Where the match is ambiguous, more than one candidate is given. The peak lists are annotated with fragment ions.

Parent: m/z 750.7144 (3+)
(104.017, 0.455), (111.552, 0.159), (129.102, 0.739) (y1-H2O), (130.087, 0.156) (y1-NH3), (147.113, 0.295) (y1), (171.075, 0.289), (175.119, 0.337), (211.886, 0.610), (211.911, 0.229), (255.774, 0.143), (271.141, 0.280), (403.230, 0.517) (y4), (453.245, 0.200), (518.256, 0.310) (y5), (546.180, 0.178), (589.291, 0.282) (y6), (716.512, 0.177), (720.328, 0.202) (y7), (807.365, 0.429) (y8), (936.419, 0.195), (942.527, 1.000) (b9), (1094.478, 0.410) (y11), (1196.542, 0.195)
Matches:
#1 KILSESGLNITSAESMADGAQK - good, 90%
Mods: none
Calculated mass: 2249.1209 Da
Precursor mass error: +0.2 ppm
Matched intensity: 56%
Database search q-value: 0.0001
Organism: Bacillus subtilis
Neutral mass: 2249.121 Da
Residues the ladder does not order: K1-N9, I10-T11, S12-E14, G19-Q21

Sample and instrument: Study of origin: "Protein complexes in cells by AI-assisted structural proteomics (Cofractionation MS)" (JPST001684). Sample species: Bacillus subtilis subsp. subtilis str. 168. Conditions of this sample: strain: 168. Digestion enzyme: trypsin. The instrument used was Q Exactive.